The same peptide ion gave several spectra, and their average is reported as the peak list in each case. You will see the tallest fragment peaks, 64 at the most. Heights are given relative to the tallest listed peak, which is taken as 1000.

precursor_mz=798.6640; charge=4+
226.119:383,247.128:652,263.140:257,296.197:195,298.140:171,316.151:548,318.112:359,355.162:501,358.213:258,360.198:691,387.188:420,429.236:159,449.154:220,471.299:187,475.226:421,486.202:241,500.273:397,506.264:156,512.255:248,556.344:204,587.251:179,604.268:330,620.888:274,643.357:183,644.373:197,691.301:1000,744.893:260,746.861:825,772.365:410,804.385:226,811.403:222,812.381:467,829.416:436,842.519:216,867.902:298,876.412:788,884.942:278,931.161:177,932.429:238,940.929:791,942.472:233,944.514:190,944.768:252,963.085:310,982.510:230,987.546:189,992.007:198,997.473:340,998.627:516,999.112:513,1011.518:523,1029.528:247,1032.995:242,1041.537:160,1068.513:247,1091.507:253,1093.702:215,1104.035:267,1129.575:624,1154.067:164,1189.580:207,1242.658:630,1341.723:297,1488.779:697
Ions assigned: 296.20 -> b3 | 360.20 -> y3 | 475.23 -> y4 | 486.20 -> int(EQMP) | 556.34 -> b5 | 604.27 -> y5 | 691.30 -> y6 | 746.86 -> y13^2 | 804.39 -> y7 | 812.38 -> y14^2 | 867.90 -> y15-17^2 | 876.41 -> y15^2 | 940.93 -> y16^2 | 997.47 -> y17^2 | 1033.00 -> y18^2 | 1068.51 -> y19^2 | 1104.04 -> y20^2 | 1242.66 -> b23-17^2
Possible identities:
  PVVFIMKAVAAALEQMPRFNSSLSEDGQR | 99%
Modifications: none | Molecular formula: C140H227N39O42S2 | Bond coverage: 15 of 28 | Source protein: Dihydrolipoyllysine-residue acetyltransferase component of pyruvate dehydrogenase complex (aceF, P06959) | Location: 459-487 | Taxon: Escherichia coli

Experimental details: Organism(s): Escherichia coli. Dissociation method: HCD.